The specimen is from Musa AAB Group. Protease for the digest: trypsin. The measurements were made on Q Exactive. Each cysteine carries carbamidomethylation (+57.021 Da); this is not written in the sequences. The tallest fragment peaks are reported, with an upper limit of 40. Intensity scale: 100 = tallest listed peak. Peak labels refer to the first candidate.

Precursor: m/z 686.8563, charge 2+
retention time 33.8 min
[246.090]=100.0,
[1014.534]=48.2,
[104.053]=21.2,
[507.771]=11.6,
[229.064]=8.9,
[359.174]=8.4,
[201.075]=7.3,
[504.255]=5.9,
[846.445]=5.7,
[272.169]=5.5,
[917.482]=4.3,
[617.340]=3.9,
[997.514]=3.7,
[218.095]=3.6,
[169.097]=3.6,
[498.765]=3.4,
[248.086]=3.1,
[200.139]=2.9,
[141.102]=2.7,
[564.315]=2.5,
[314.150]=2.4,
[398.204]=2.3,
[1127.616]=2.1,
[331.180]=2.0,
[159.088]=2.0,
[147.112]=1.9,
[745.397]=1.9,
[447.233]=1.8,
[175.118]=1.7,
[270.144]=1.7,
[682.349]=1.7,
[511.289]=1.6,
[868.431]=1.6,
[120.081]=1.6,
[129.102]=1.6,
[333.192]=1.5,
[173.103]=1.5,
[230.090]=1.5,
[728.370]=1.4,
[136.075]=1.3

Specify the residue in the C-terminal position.
Lysine [K].

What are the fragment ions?
| m/z | ion |
|---|---|
| 246.090 | b2 |
| 1014.534 | y9 |
| 104.053 | imm(M) |
| 507.771 | y9(2+) |
| 229.064 | b2-NH3 |
| 359.174 | b3 |
| 504.255 | y4 |
| 846.445 | y7 |
| 917.482 | y8 |
| 617.340 | y5 |
| 997.514 | y9-NH3 |
| 218.095 | a2 |
| 169.097 | int(PA) |
| 498.765 | y9-H2O(2+) |
| 141.102 | int(PA-CO) |
| 564.315 | y10(2+) |
| 398.204 | int(PATQ) |
| 1127.616 | y10 |
| 331.180 | a3 |
| 147.112 | y1 |
| 745.397 | y6 |
| 447.233 | y3 |
| 270.144 | int(PAT) |
| 511.289 | int(PATQL) |
| 129.102 | y1-H2O |
| 333.192 | y2 |
| 728.370 | y6-NH3 |

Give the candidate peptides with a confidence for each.
MNIPATQLGNWK (prob. 0.99)

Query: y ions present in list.
y1, y2, y3, y4, y5, y6, y7, y8, y9 and y10.

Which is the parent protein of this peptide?
4-alpha-glucanotransferase (GSMUA_78630.1, A0A804I688, Musa acuminata), residues 547 to 558.